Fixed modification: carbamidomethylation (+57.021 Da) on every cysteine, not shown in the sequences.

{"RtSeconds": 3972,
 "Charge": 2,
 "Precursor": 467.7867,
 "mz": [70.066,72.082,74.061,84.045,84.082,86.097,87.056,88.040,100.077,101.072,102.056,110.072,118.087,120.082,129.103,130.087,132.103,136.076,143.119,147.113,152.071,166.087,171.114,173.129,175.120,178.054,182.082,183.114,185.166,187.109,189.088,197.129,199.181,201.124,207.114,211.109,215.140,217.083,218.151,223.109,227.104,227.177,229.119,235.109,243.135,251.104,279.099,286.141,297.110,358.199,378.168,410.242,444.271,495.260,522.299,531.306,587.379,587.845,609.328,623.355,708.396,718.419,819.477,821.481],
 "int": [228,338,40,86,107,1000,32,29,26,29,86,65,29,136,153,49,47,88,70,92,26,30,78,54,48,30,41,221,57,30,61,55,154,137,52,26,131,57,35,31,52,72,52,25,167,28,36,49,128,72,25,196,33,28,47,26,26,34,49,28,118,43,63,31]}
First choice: LLVYDIAK
Assignment confidence: 0.75
Peaks accounted for:
* 147.113 = y1
* 218.151 = y2
* 609.328 = y5
* 708.396 = y6
* 821.481 = y7
* 227.177 = b2
* 129.103 = y1-H2O
* 130.087 = y1-NH3
* 201.124 = y2-NH3
* 199.181 = a2
* 378.168 = int(VYD)
* 72.082 = imm. V
* 84.082 = imm. K-NH3
* 86.097 = imm. L/I
* 88.040 = imm. D
* 136.076 = imm. Y

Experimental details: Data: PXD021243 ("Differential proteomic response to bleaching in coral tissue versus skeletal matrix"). Conditions of this sample: organism: Montipora capitata; material: skeletal matrix; treatment: non-bleached. Proteins were digested with trypsin. The measurements used Q Exactive as the mass spectrometer and HCD for fragmentation.